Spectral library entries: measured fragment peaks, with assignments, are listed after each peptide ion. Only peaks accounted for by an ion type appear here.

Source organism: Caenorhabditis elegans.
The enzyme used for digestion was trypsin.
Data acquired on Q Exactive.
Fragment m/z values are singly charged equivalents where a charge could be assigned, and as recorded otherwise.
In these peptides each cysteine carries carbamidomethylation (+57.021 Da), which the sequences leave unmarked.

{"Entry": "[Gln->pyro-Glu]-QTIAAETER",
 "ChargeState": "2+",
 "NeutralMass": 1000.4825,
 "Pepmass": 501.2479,
 "moz": [158.092,175.119,298.175,308.160,326.171,397.207,405.209,534.252,605.287,676.326],
 "I": [28,66,16,34,40,22,31,52,92,100],
 "label": ["y1-NH3","y1","a3","b3-H2O","b3","b4","y3","y4","y5","y6"]}
ID confidence: 0.99

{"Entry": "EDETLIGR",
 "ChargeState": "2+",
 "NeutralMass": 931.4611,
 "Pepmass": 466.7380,
 "moz": [175.119,227.066,232.141,245.078,345.223,356.107,457.156,458.307,559.355,688.399],
 "I": [78,16,100,11,89,14,16,66,29,17],
 "label": ["y1","b2-H2O","y2","b2","y3","b3-H2O","b4-H2O","y4","y5","y6"]}
ID confidence: 0.99